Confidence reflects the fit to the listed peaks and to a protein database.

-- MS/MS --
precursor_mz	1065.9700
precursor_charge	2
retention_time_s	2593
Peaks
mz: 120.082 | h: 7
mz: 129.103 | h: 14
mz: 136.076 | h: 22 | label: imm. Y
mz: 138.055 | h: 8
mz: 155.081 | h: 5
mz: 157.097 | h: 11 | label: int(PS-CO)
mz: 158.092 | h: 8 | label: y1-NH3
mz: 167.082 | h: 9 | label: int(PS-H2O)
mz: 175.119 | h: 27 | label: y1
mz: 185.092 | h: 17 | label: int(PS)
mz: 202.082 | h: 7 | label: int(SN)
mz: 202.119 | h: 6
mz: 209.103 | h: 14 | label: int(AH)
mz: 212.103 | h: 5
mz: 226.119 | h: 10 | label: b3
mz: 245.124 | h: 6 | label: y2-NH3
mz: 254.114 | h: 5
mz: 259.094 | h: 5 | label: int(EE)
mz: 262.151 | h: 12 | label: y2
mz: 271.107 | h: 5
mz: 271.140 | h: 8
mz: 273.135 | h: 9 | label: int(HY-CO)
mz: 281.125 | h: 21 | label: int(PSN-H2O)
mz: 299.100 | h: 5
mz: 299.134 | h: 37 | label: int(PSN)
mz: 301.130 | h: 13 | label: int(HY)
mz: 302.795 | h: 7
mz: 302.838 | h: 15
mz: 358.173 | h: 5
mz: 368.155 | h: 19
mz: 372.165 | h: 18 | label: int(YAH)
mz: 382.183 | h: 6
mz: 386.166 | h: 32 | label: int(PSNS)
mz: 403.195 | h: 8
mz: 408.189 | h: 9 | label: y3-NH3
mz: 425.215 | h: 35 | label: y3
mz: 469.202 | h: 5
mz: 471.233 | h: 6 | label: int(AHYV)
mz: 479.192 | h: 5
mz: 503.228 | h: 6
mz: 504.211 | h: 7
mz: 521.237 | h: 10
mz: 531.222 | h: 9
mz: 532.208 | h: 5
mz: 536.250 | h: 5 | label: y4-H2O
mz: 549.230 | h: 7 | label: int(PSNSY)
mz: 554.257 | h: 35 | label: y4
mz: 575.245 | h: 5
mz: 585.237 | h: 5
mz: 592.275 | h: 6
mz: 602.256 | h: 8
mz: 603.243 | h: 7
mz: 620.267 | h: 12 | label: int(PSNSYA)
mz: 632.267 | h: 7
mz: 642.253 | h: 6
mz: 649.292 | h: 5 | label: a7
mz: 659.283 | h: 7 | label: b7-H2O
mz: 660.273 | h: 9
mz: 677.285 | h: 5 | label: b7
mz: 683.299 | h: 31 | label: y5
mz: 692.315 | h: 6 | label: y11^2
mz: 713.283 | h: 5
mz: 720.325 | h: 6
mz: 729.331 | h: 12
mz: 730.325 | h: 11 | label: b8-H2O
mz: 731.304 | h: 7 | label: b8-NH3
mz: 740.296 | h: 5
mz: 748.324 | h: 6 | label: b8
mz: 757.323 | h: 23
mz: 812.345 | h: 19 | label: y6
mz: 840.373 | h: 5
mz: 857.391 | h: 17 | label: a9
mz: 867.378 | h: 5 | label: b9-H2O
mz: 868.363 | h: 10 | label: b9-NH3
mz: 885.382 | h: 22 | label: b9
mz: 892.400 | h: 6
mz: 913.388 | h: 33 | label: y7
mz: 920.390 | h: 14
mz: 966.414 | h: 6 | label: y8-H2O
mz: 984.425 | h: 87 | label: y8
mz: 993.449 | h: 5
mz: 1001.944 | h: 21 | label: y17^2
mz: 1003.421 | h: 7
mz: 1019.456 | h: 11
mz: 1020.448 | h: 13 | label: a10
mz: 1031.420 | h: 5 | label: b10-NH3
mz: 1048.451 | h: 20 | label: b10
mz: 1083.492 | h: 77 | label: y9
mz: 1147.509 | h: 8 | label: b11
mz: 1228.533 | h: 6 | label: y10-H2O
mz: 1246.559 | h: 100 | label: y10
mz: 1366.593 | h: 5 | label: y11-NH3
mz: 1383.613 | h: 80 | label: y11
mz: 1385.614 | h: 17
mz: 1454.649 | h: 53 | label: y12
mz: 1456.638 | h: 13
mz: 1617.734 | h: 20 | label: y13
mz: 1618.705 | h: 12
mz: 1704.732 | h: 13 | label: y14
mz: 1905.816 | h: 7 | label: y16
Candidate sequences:
- GAPSNSYAHYVATEEEYSR, very high
PTMs: none
Calculated mass: 2129.9290 Da
Intensity explained: 75%
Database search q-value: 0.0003
Measured neutral mass: 2129.925 Da
Order not shown by the fragments: G1-A2, S4-N5

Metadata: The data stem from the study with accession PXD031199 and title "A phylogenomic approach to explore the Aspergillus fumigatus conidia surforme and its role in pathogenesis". Recorded for this sample: material: conidial surface peptides (trypsin shaving); medium: potato dextrose agar. enzyme=trypsin. Mass spectrometer: Q Exactive HF.